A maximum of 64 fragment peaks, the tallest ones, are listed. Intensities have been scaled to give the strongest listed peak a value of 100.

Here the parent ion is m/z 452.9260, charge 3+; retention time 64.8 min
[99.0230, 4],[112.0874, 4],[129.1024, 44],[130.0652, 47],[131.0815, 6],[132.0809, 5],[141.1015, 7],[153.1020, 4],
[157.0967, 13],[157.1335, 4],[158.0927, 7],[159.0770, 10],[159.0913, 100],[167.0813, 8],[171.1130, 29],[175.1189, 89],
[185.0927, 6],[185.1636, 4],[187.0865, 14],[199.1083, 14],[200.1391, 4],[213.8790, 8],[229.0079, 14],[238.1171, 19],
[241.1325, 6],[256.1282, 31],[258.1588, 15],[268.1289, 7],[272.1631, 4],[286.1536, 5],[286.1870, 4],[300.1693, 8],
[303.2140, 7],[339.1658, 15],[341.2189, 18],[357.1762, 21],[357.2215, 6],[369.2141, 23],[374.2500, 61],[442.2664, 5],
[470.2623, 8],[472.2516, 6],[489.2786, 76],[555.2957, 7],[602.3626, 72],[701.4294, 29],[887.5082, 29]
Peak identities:
y1+ 175.1189
y2+ 303.2140
y3+ 374.2500
y4+ 489.2786
y5+ 602.3626
y6+ 701.4294
y7+ 887.5082
b2+ 199.1083
b4+ 357.1762
b5+ 470.2623
y1-NH3+ 158.0927
y2-NH3+ 286.1870
y3-NH3+ 357.2215
y4-NH3+ 472.2516
b3-H2O+ 268.1289
b4-H2O+ 339.1658
a2+ 171.1130
a5+ 442.2664
int SA-CO 131.0815
int PS-CO 157.0967
int SA 159.0770
int PS-H2O 167.0813
int PS 185.0927
int AK 200.1391
int PSA-H2O 238.1171
int PSA 256.1282
int WV-CO 258.1588
int WV 286.1536
int IW 300.1693
int PSAI 369.2141
int PSAIW 555.2957
immonium R-NH3 112.0874
immonium W 159.0913
Call: TPSAIWVIDAKR
Chance of being right: 99%
Monoisotopic mass: 1355.7561 Da; Error: +0.0 ppm; Cleavages seen: 9 of 11; Measured neutral mass: 1355.756 Da

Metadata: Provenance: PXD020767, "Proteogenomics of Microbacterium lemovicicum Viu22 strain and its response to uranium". The origin of the sample is Microbacterium sp. LEw-1055. Experimental condition: strain: Viu22. The protein sample was treated with trypsin for digestion. Acquisition instrument: Q Exactive HF.